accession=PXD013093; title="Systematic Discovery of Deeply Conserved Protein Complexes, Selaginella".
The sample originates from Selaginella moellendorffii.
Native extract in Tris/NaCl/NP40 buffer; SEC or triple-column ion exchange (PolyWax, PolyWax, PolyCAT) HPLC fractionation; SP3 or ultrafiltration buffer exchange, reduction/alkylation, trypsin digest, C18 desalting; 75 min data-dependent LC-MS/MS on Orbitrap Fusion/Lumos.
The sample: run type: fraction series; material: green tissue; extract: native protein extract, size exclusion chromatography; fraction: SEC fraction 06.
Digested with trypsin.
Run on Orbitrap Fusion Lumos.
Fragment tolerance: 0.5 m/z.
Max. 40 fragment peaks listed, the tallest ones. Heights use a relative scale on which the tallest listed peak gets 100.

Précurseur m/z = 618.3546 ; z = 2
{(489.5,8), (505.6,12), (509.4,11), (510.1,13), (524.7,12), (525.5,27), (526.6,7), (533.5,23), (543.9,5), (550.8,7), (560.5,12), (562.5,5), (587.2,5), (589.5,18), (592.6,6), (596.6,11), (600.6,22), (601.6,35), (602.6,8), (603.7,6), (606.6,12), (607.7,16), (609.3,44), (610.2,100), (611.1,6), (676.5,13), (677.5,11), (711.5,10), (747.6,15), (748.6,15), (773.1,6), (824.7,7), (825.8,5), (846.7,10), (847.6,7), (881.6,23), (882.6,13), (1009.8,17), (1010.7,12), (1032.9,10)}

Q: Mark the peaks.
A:
* 589.5 = y6
* 676.5 = y7
* 747.6 = y8
* 846.7 = y9
* 1009.8 = y10
* 505.6 = y10(2+)
* 489.5 = b4
* 560.5 = b5
* 1032.9 = b10
* 609.3 = precursor-18(2+)
* 1010.7 = y10 iso1

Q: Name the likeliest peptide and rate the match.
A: {"LLYVASGSQLGK": "99%"}

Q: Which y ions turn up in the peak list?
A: y6, y7, y8, y9 and y10.

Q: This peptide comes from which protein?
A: Translation initiation factor eIF2B subunit gamma (SELMODRAFT_450878, D8RHV7), residues 179 to 190 (other genes whose proteins hold it: 1).

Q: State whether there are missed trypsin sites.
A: Count: 0.

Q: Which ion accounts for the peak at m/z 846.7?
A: The peak at m/z 846.7 is assigned to y9, which represents the last 9 residues (VASGSQLGK), charge 1+.